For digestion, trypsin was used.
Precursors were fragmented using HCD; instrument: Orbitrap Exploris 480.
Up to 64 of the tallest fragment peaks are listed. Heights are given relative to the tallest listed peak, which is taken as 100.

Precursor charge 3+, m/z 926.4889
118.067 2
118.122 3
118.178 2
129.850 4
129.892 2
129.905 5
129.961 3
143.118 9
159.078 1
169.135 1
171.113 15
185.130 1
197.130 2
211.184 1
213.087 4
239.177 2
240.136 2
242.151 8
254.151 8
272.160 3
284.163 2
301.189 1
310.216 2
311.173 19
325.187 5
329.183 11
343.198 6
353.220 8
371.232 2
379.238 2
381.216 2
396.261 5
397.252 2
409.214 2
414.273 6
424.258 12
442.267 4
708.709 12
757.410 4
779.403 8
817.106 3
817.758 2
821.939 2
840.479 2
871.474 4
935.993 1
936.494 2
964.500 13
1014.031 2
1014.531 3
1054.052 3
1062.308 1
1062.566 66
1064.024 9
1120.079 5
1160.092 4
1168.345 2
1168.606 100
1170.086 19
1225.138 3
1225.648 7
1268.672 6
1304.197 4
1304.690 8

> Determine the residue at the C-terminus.
R, that is, arginine.

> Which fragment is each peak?
- 143.12: a2
- 159.08: int(AS)
- 169.14: int(PV-CO)
- 171.11: b2
- 197.13: int(PV)
- 213.09: int(PD)
- 242.15: b3
- 254.15: int(PVG)
- 272.16: int(ASL)
- 301.19: a4
- 311.17: b4-H2O
- 329.18: b4
- 371.23: int(VASL)
- 409.21: int(PDPV)
- 414.27: a5
- 424.26: b5-H2O
- 442.27: b5
- 757.41: y13^2
- 821.94: y14^2
- 840.48: y8
- 871.47: y15^2
- 935.99: y16^2
- 936.49: y16^2 M+1
- 964.50: y17^2
- 1014.03: y18^2
- 1014.53: y18^2 M+1
- 1054.05: y19-NH3^2
- 1062.57: y19^2
- 1120.08: y20^2
- 1160.09: b22^2
- 1168.61: y21^2
- 1225.14: y22^2
- 1225.65: y22^2 M+1
- 1268.67: y23^2
- 1304.20: y24^2
- 1304.69: y24^2 M+1

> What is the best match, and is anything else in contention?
{"AVASLPDPVGEVESMWLRPNGLQVGR": "high, 99%"}

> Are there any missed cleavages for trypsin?
Zero missed sites.